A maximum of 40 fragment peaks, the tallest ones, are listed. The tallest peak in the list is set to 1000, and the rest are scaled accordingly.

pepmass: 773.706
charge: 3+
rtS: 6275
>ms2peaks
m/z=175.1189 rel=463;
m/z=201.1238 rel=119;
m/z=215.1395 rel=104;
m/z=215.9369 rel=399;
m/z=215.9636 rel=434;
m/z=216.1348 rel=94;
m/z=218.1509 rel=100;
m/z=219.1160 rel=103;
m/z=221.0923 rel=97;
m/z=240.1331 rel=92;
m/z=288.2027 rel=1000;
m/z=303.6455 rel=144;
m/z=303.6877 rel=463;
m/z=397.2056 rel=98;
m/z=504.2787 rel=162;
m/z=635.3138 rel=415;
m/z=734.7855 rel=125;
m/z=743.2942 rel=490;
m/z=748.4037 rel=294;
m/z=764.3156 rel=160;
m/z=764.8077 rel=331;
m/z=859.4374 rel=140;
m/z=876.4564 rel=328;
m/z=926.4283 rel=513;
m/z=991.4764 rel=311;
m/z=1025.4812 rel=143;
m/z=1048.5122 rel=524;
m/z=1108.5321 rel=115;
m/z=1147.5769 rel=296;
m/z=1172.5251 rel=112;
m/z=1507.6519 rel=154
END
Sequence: YGFSKDEVVM(ox)VGDQLMTDIR
Chance of being right: 0.99
Modified residues: oxidation on M10
Share of listed intensity explained: 60%
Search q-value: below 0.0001
Protein match: YqeG family HAD IIIA-type phosphatase (IGS65_009370, A0AAX1K270)
Taxon: Streptococcus mutans
Precursor neutral mass: 2318.096 Da
Marked peaks: y1 175.1189; y2 288.2027; y4 504.2787; y5 635.3138; y6 748.4037; y7 876.4564; y8 991.4764; y9 1048.5122; y10 1147.5769; b2 221.0923; b8 926.4283; b9 1025.4812; b10 1172.5251; y7-NH3 859.4374; b10-CH4SO 1108.5321; int SK 216.1348

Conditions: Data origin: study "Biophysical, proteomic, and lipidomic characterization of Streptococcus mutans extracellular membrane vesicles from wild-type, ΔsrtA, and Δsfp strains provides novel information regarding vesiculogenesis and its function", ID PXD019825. The sample is from Streptococcus mutans serotype C. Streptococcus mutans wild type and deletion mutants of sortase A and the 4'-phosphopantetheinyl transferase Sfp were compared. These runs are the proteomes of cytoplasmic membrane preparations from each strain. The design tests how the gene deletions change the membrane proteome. The sample: material: cytoplasmic membrane; medium: Terleckyj defined medium; genotype: wild type. Protease for the digest: trypsin. These spectra were measured on Q Exactive HF.